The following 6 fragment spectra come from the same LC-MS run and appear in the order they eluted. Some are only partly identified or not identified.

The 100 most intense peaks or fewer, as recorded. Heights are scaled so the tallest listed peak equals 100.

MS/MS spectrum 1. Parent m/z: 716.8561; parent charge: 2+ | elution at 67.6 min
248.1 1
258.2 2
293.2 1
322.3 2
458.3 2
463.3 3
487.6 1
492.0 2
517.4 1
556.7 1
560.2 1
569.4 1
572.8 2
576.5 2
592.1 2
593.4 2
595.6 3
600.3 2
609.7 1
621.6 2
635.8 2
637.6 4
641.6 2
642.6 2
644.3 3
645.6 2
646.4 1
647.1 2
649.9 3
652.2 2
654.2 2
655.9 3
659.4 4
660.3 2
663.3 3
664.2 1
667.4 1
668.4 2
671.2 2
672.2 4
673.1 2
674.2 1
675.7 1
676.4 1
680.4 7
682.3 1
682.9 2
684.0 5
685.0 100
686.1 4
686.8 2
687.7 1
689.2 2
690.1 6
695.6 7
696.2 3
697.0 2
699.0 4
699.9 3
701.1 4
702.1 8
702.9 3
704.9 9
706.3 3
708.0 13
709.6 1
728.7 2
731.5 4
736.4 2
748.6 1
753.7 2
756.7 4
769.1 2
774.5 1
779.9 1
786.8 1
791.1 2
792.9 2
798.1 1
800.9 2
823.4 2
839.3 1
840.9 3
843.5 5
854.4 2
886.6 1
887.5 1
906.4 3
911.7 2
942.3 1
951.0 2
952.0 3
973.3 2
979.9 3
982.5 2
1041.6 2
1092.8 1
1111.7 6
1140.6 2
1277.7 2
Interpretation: (+229.16)-NNALNPEEM(+15.99)R
Confidence: 0.35
Peak assignments:
mz,ion
458.3,b2+
708.0,parent-H2O++
982.5,b7+
1111.7,b8+

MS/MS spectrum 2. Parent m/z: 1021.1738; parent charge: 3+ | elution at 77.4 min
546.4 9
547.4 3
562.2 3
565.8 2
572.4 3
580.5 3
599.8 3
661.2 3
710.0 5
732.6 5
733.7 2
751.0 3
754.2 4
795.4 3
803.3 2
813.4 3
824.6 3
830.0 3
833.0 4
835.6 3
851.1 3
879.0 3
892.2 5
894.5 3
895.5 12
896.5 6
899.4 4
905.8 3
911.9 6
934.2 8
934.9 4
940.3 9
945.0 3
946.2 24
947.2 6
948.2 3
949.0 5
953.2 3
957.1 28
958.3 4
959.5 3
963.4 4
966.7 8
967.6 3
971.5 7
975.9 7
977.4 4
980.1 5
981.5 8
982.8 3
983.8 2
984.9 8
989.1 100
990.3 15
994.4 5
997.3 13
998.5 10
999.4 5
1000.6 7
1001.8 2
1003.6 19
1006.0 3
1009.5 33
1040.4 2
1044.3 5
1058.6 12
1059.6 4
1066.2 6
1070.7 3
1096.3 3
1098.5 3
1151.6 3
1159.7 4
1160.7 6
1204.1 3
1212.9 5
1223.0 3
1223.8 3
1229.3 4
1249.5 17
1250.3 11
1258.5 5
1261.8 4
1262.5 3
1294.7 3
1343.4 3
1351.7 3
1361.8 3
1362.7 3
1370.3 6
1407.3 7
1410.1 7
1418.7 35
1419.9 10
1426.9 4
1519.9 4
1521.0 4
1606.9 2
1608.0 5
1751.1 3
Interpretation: unknown

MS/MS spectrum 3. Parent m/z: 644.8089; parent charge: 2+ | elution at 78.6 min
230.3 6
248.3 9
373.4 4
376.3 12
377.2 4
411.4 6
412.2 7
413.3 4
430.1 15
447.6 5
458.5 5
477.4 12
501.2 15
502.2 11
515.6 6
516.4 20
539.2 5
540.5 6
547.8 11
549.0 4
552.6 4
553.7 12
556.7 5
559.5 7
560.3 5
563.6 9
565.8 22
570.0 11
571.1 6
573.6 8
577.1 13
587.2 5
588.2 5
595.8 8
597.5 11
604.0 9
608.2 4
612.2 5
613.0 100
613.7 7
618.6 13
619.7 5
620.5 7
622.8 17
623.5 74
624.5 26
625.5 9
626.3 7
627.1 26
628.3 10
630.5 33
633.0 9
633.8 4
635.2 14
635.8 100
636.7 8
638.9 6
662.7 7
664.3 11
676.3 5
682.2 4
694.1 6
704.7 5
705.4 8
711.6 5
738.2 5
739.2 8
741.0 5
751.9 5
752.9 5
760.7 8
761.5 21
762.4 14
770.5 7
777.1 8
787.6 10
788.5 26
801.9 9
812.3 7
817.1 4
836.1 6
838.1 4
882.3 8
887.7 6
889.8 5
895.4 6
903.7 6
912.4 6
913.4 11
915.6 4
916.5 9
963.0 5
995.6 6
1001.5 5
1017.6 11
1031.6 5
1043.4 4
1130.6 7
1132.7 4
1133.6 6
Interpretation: unidentified

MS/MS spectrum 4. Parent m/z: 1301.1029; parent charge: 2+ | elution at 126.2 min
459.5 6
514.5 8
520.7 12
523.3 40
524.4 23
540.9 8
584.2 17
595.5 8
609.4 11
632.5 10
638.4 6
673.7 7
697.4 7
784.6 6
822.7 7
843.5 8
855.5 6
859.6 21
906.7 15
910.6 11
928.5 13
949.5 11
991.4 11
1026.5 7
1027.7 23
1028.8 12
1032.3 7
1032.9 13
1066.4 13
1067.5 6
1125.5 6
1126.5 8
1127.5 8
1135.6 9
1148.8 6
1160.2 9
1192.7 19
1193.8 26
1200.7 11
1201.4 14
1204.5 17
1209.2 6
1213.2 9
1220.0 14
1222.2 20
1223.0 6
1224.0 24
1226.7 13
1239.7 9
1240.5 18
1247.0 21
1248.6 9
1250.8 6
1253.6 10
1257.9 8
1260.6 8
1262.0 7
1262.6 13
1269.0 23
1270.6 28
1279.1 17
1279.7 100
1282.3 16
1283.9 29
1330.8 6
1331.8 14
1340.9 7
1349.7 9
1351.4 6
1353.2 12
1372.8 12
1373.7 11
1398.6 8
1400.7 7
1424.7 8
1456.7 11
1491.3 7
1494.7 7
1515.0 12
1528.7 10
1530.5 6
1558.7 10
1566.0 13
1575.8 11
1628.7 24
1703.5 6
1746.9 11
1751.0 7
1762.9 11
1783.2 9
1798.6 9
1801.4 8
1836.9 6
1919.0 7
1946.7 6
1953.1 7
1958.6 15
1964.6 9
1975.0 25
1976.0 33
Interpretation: unidentified

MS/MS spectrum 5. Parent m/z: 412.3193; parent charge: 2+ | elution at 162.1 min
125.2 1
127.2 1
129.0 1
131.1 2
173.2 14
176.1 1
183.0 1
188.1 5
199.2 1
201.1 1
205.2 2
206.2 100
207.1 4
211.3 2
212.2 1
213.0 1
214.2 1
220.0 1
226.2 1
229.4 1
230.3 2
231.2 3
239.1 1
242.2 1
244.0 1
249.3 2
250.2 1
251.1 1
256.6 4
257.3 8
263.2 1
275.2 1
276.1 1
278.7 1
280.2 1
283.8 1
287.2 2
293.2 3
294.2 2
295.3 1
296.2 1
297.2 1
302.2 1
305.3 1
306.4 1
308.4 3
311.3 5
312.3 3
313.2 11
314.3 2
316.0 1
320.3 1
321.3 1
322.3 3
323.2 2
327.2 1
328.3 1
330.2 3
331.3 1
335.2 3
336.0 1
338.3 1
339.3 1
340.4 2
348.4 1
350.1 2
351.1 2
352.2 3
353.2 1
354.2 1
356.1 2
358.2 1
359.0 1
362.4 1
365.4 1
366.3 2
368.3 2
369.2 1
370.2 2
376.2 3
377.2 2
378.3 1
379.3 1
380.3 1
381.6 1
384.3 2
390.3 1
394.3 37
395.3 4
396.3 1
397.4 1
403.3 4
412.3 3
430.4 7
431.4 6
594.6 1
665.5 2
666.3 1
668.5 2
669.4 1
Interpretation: none found

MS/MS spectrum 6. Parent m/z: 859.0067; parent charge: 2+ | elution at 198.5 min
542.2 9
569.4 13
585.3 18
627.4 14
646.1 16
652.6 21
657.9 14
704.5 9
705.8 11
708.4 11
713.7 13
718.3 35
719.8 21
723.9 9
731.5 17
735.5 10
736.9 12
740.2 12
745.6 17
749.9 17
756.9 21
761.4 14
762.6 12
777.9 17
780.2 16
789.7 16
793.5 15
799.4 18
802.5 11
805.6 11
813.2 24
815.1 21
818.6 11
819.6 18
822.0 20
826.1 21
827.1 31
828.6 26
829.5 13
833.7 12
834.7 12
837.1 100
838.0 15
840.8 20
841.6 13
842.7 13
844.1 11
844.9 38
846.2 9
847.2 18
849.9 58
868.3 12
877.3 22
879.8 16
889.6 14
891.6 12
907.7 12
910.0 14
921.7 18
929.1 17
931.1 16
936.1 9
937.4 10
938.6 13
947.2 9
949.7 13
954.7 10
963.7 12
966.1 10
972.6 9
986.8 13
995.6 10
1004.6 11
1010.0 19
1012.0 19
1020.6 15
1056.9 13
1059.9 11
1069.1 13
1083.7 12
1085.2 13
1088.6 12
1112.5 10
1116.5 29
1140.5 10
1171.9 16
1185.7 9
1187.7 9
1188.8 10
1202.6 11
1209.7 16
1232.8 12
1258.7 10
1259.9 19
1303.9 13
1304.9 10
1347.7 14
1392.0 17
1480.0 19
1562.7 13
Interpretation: not identified

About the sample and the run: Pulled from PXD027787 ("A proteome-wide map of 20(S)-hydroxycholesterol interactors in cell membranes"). The specimen is from Mus musculus. Experimental condition: strain: NIH3T3; material: cell lysate; extract: biotinylated 20(S)-hydroxycholesterol probe pulldown; method: TMT10plex labelling, real-time search. Digestion: trypsin. The fragmentation method was CID. Fragment masses are of low resolution, good to about 0.5 m/z.